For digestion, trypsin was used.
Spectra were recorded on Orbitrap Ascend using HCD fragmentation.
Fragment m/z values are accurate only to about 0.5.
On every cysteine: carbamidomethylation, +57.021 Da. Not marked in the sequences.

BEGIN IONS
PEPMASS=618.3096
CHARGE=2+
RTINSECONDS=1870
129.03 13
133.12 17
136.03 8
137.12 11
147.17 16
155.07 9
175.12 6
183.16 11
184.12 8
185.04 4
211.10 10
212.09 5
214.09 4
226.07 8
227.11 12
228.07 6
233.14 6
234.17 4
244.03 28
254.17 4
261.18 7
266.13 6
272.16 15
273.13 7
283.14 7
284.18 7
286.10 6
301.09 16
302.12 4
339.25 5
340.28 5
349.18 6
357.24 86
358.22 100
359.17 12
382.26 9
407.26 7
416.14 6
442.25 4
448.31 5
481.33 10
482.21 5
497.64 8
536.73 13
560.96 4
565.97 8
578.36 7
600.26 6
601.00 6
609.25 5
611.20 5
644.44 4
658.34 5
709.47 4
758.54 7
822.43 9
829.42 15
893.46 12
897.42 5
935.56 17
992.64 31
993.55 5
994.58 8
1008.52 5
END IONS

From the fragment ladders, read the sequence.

Since the precursor at m/z 618.3096 has charge 2+, its neutral mass is 1234.605 Da.

Reading the y ions from the C-terminus, with water plus a proton (19.018) as the start:
y 155.07: +136.05 = a gap (residues unknown)
y 283.14: +128.07 = K/Q
y 382.26: +99.12 = V
y 481.33: +99.07 = V
y 644.44: +163.11 = Y
y 758.54: +114.10 = N
y 829.42: +70.88 = A
y 992.64: +163.22 = Y
The last y ion falls 242.97 short of MH+, which corresponds to a gap (could be D + K/Q, or E + N, or G + W, or R + S, in either order)

Beginning at a proton (1.007), read the b ions from the N-terminus:
b2 244.03: +243.02 = a gap (could be D + K/Q, or E + N, or G + W, or R + S, in either order)
b3 407.26: +163.23 = Y

Partial sequence: <243.02>YANYVV(K/Q)<136.05>.

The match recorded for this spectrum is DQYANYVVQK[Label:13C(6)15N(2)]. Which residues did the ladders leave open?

243.02: DQ, 243.086 by calculation
136.05: K[Label:13C(6)15N(2)], 136.109 by calculation
Its calculated mass is 1234.607 Da, and the precursor gives 1234.605.

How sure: almost certain, 99%
Annotated peaks:
155.07 y1
283.14 y2
382.26 y3
481.33 y4
644.44 y5
758.54 y6
829.42 y7
992.64 y8
560.96 y9^2
244.03 b2
407.26 b3
137.12 y1-H2O
266.13 y2-NH3
226.07 b2-H2O
227.11 b2-NH3
609.25 p-H2O^2
136.03 immonium Y
993.55 y8+i